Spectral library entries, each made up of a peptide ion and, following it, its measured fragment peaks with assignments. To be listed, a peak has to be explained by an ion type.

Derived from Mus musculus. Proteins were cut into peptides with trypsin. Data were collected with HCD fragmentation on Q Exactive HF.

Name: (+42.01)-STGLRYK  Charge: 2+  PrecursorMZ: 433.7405
102.055: 34% a1
112.087: 8% immonium R-NH3
129.102: 75% y1-H2O
130.050: 20% b1
130.086: 35% y1-NH3
131.081: 4% int. TG-CO
136.076: 39% immonium Y
141.066: 6% int. TG-H2O
147.113: 44% y1
159.077: 9% int. TG
213.087: 23% b2-H2O
270.109: 11% b3-H2O
310.177: 10% y2
318.696: 21% y5++
327.216: 5% int. GLR
360.217: 14% y6-H2O++
369.219: 64% y6++
424.735: 11% prec-H2O++
428.261: 5% int. TGLR
448.267: 6% y3-H2O
466.277: 21% y3
557.304: 16% b5
561.353: 5% y4-H2O
562.337: 5% y4-NH3
579.364: 30% y4
619.352: 11% y5-NH3
636.383: 100% y5
720.402: 6% y6-NH3
737.431: 39% y6
P(correct): 0.99

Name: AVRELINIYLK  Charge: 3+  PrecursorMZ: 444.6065
129.102: 37% y1-H2O
130.086: 21% y1-NH3
136.075: 38% immonium Y
143.118: 20% a2
147.112: 55% y1
171.112: 10% b2
260.197: 40% y2
423.261: 36% y3
456.258: 38% b4
536.343: 18% y4
541.346: 42% a5
569.339: 100% b5
633.359: 15% y5-NH3
650.388: 37% y5
654.430: 11% a6
682.420: 25% b6
796.463: 18% b7
P(correct): 0.99

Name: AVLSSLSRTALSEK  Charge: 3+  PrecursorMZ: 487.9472
102.055: 11% immonium E
129.102: 44% y1-H2O
130.086: 33% y1-NH3
143.118: 100% a2
147.113: 54% y1
157.134: 4% int. AL-CO
171.113: 37% b2
173.128: 13% int. LS-CO
183.113: 5% int. LS-H2O
185.129: 3% int. AL
185.165: 8% int. VL-CO
201.124: 13% int. LS
213.159: 3% int. VL
258.144: 13% y2-H2O
276.155: 10% y2
363.188: 12% y3
502.789: 5% y9++
546.306: 19% y10++
580.814: 6% y11-H2O++
589.822: 59% y11++
637.360: 12% y12-H2O++
646.364: 88% y12++
731.420: 5% prec++
891.483: 5% y8
1091.612: 5% y10
1178.629: 6% y11
P(correct): 0.99

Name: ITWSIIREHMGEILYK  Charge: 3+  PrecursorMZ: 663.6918
102.056: 6% immonium E
104.053: 6% immonium M
110.072: 15% immonium H
129.102: 41% y1-H2O
130.086: 21% y1-NH3
136.076: 26% immonium Y
147.076: 6% y2-NH3++
147.113: 43% y1
159.092: 96% immonium W
173.128: 35% int. SI-CO
187.144: 75% a2
197.129: 7% b2-H2O
201.123: 16% int. SI
215.139: 46% b2
260.138: 16% int. TW-CO
274.118: 6% int. WS
288.134: 11% int. TW
292.166: 8% y2-H2O
310.176: 52% y2
383.206: 7% b3-H2O
423.260: 20% y3
470.241: 7% b4-H2O
536.345: 11% y4
592.311: 12% y14+++
625.999: 7% y15+++
626.338: 9% y15+++ iso1
638.327: 7% y10++
694.875: 18% y11++
722.402: 16% y6
727.367: 34% b12++
751.415: 30% y12++
783.912: 19% b13++
794.929: 88% y13++
853.453: 14% y7
878.967: 7% y14-H2O++
879.460: 10% y14-NH3++
887.969: 100% y14++
938.492: 77% y15++
P(correct): 0.99

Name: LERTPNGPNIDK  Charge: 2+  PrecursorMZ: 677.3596
102.056: 19% immonium E
129.102: 68% y1-H2O
130.087: 54% y1-NH3
147.113: 100% y1
215.140: 21% a2
243.134: 22% b2
262.139: 71% y2
375.225: 11% y3
490.256: 22% b9++
500.285: 26% b4
643.345: 23% y6
668.362: 38% prec-H2O++
668.846: 42% prec-NH3++
711.383: 18% b6
768.400: 32% b7
979.494: 49% b9
1064.589: 30% a10
1092.579: 34% b10
1207.608: 53% b11
P(correct): 0.99